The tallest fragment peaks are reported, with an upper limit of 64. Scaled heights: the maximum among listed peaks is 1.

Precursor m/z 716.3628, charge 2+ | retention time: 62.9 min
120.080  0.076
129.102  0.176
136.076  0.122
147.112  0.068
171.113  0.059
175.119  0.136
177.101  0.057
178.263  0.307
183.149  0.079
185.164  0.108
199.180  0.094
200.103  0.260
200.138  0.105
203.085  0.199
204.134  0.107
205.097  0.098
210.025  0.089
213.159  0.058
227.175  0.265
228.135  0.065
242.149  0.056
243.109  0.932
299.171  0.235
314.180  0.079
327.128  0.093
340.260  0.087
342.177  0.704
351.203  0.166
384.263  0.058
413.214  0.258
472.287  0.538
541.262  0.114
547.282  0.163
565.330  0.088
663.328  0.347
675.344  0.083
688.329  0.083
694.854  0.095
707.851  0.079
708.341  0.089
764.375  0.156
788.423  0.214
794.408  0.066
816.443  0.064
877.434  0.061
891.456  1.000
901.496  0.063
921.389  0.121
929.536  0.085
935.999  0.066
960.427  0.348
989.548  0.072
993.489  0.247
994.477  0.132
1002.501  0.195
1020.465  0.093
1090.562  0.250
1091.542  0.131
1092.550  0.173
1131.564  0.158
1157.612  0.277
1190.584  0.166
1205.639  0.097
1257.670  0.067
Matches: {"[Carbamyl]-AQVAQPGGDTIFGK": "highly likely"}
Mods: carbamylation on the N-terminus; Molecular formula: C62H98N18O21; Share of listed intensity explained: 49%; Bond coverage: 9 of 13; Protein's organism: Mus musculus; Precursor neutral mass: 1430.711 Da
Peak annotations: y1 +K 147.112, y2 +G 204.134, y3 +F 351.203, y5 +TI 565.330, y8 +GGD 794.408, y9 +P 891.456, y11 +AQ 1090.562, b2 +[Carbamyl]-AQ 243.109, b3 +V 342.177, b4 +A 413.214, y1-H2O 129.102, y6-NH3 663.328, a3 314.180, precursor-NH3^2+ 707.851, VA internal 171.113, FG-CO internal 177.101, AQ internal 200.103, QV-CO internal 200.138, FG internal 205.097, QV internal 228.135, QVA internal 299.171, PGGD internal 327.128, PGGDTI internal 541.262, imm F 120.080

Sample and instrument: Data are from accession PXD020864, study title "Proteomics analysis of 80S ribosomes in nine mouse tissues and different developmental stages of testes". This one is from Mus musculus. Cleaved with trypsin. How were the spectra acquired? On Orbitrap Fusion Lumos, using HCD.